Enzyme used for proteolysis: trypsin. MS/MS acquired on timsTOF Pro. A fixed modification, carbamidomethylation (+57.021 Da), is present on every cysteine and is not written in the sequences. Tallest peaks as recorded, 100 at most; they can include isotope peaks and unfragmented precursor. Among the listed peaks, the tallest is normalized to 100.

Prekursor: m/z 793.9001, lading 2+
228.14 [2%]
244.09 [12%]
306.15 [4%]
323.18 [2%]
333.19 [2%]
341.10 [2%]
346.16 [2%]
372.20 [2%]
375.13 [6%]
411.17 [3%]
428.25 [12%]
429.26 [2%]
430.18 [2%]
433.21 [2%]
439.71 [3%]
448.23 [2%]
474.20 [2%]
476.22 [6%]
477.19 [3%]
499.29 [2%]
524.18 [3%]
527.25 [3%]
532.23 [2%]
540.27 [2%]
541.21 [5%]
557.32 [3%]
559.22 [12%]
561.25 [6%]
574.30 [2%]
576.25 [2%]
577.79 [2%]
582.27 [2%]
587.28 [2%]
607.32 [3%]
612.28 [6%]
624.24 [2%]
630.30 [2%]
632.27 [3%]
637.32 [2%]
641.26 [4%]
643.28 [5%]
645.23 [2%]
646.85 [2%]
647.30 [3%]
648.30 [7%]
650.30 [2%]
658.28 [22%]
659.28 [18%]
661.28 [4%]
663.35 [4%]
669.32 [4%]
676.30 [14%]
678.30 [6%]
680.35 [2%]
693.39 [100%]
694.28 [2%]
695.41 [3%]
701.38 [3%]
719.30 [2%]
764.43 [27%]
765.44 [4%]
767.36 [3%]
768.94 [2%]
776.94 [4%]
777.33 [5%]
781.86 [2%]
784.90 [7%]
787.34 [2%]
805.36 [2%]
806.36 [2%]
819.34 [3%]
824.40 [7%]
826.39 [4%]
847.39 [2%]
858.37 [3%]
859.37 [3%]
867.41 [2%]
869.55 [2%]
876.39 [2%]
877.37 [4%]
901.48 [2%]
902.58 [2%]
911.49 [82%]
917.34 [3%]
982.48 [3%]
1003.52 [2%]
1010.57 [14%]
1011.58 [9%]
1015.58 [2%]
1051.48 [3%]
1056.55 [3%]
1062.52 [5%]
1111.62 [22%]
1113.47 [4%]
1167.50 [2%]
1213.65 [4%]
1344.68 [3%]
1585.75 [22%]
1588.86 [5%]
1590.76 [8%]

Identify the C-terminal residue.
Lysine (K).

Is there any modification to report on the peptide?
None.

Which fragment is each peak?
428.25 y4; 499.29 y5 +A; 693.39 y7 +PP; 764.43 y8 +A; 911.49 y9 +F; 1010.57 y10 +V; 1111.62 y11 +T; 244.09 b2 +NE; 375.13 b3 +M; 676.30 b6 +TTV; 663.35 y13-18^2; 559.22 b5-18; 658.28 b6-18; 805.36 b7-18; 876.39 b8-18; 877.37 b8-17; 648.30 a6; 784.90 p-18^2; 659.28 b6-18+i; 765.44 y8+i; 806.36 b7-18+i; 1011.58 y10+i

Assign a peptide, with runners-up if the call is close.
NEMTTVFAPPAPSPK
Confidence: 99%

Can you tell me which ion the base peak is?
That's y7 at m/z 693.39, in other words the last 7 residues (PPAPSPK), charge 1+.

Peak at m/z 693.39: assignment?
m/z 693.39 is labelled y7, which refers to the last 7 residues (PPAPSPK), charge 1+.

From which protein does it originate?
Lipoprotein (BKM63_01060, A0A1J7CQN3), residues 97 to 111 (other genes whose proteins hold it: 1).

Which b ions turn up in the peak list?
b2, b3 and b6.